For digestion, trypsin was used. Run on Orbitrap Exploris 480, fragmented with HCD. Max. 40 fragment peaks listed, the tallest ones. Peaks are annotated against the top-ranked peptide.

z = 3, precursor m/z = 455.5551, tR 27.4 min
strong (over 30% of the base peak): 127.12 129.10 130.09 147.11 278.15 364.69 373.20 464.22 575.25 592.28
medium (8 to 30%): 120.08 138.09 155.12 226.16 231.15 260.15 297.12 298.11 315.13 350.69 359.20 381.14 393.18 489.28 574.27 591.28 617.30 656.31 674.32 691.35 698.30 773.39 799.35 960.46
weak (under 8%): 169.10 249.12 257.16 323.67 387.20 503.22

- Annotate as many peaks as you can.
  {"147.11": "y(1)", "278.15": "y(2)", "393.18": "y(3)", "464.22": "y(4)", "592.28": "y(5)", "691.35": "y(6)", "960.46": "y(9)", "591.28": "b(5)", "674.32": "b(6)", "773.39": "b(7)", "129.10": "y(1)-H2O", "130.09": "y(1)-NH3", "260.15": "y(2)-H2O", "574.27": "y(5)-H2O", "575.25": "y(5)-NH3", "387.20": "b(3)-H2O", "503.22": "b(4)-NH3", "656.31": "b(6)-H2O", "315.13": "int(QAD)", "120.08": "F immonium"}

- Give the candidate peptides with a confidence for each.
  KFEDAT(-h2o)VQADMK - 90%

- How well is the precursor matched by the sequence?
  The deviation from the calculated m/z of 455.5553 is -0.5 ppm.

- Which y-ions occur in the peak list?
  y1, y2, y3, y4, y5, y6 and y9.